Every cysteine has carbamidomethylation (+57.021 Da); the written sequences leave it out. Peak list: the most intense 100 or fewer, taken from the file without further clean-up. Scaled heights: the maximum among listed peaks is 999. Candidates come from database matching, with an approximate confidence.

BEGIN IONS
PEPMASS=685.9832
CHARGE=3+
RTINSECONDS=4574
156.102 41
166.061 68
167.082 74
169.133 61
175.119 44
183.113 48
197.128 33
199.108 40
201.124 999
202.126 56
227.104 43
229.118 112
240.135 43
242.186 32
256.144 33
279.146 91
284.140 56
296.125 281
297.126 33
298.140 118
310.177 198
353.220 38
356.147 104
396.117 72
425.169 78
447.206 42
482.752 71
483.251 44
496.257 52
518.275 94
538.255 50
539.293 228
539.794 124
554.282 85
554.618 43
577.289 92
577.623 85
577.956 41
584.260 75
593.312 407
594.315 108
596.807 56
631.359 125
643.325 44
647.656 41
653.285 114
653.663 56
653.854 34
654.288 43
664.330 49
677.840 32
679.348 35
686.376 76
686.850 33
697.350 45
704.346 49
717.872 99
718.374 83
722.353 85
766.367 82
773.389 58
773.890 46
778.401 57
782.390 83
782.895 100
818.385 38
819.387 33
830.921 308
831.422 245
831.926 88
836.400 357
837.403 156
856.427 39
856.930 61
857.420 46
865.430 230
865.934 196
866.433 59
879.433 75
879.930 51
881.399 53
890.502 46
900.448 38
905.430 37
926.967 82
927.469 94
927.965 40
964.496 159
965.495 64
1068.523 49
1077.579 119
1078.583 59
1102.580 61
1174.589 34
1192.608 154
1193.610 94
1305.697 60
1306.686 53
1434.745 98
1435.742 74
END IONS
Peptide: DIS(ph)PEEIDLKNEPWYK, 99%
Chemical formula: C90H135N20O33P | Explained intensity: 72% | Protein's organism: Mus musculus | Observed mass: 2054.928 Da | Order taken from the database: D1-I2, Y15-K16
Annotated peaks: 310.177 y2, 496.257 y3, 593.312 y4, 722.353 y5, 836.400 y6, 964.496 y7, 482.752 y7++, 1077.579 y8, 539.293 y8++, 1192.608 y9, 596.807 y9++, 1305.697 y10, 1434.745 y11, 717.872 y11++, 782.390 y12++, 830.921 y13++, 554.282 y13+++, 229.118 b2, 396.117 b3, 704.346 y5-H2O, 818.385 y6-H2O, 1174.589 y9-H2O, 773.389 y12-H2O++, 865.430 y14-H3PO4++, 298.140 b3-H3PO4, 653.285 b6-H3PO4, 766.367 b7-H3PO4, 881.399 b8-H3PO4, 201.124 a2, 199.108 internal PE-CO, 227.104 internal PE, 242.186 internal LK, 256.144 internal PW-CO, 284.140 internal PW, 356.147 internal PEE, 447.206 internal PWY, 584.260 internal PEEID, 697.350 internal PEEIDL, 202.126 a2 13C, 483.251 y7++ 13C, 539.794 y8++ 13C, 554.618 y13+++ 13C, 594.315 y4 13C, 654.288 b6-H3PO4 13C, 718.374 y11++ 13C, 773.890 y12-H2O++ 13C, 782.895 y12++ 13C, 819.387 y6-H2O 13C, 831.422 y13++ 13C, 831.926 y13++ 13C2, 837.403 y6 13C, 865.934 y14-H3PO4++ 13C, 866.433 y14-H3PO4++ 13C2, 965.495 y7 13C, 1078.583 y8 13C, 1193.610 y9 13C, 1435.742 y11 13C

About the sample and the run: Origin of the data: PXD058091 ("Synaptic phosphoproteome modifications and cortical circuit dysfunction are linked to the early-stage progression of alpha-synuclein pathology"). Biological source: Mus musculus. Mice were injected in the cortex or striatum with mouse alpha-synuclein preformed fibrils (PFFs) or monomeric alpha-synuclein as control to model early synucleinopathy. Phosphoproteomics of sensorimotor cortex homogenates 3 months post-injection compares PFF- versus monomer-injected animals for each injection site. Conditions of this sample: strain: C57; material: sensorimotor cortex homogenate; treatment: alpha-synuclein preformed fibrils; time: 3 months post-injection; extract: phosphopeptide enrichment (PolyMAC). The proteins underwent trypsin digestion. MS instrument: Orbitrap Fusion Lumos | fragmentation: HCD.